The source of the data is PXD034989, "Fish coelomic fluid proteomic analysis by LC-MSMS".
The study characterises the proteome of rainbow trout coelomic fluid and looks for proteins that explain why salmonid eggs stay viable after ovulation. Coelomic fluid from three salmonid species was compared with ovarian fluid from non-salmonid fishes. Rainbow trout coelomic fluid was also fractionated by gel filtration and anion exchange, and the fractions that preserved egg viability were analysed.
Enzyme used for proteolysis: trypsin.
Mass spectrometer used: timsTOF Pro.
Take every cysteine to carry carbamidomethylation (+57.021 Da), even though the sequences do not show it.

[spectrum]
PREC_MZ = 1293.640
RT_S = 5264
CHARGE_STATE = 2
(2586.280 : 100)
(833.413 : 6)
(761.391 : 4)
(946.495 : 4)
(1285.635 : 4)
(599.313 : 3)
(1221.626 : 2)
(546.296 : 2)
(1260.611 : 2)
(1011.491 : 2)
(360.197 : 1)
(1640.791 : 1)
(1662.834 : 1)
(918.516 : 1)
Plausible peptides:
1) GLEWIAYIGTSSSPISYSQSVQGR	0.90
Modified residues: none | Bond coverage: 9 of 23 | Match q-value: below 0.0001 | Precursor neutral mass: 2585.265 Da | Residues the ladder does not order: G1-I5, A6-Y7, G9-S13, P14-I15, S18-Q19, S20-V21, Q22-R24
Annotated peaks: 360.197: y3; 546.296: y5; 761.391: y7; 1011.491: y9; 1221.626: y11; 1640.791: y16; 599.313: b5; 833.413: b7; 946.495: b8; 1662.834: b16; 1260.611: b12-H2O; 2586.280: prec